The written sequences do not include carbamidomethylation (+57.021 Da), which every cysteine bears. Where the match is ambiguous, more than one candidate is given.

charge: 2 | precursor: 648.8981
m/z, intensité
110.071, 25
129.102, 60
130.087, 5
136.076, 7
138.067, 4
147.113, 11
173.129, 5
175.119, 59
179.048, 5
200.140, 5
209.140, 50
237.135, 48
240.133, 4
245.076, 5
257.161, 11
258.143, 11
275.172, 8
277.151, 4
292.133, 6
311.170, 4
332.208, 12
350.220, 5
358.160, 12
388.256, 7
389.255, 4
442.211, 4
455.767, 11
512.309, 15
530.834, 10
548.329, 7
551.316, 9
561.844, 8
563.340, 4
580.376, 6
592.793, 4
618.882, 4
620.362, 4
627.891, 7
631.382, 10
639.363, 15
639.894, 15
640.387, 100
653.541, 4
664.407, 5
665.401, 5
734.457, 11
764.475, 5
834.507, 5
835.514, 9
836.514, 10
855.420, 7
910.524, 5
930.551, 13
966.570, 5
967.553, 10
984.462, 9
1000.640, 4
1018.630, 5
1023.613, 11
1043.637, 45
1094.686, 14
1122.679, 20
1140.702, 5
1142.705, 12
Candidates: {"HVLGRALYLVR": "high"}
Monoisotopic mass: 1295.7826 Da
Mass error: -0.8 ppm
Order not fixed by the main ion series: G4-R5, L7-Y8
Peaks accounted for:
110.071	immonium H
136.076	immonium Y
175.119	y1+
209.140	a2+
237.135	b2+
257.161	y2-NH3+
332.208	y5++
350.220	b3+
455.767	b8++
512.309	b9++
530.834	y9++
561.844	b10++
563.340	b5+
580.376	y10++
639.894	prec-H2O++
640.387	prec-NH3++
734.457	y6+
910.524	b8+
930.551	y8-NH3+
1023.613	b9+
1043.637	y9-NH3+
1094.686	a10+
1122.679	b10+
1142.705	y10-NH3+
Looks chimeric with: EAKMAVIYLQK (2+), giving y1+ 147.113, y2+ 275.172, y3+ 388.256, y4+ 551.316, y5+ 664.407, y7+ 834.507

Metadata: Recorded for this sample: run type: standard. Note that fragmentation was by HCD. These are synthetic peptides, not a digest.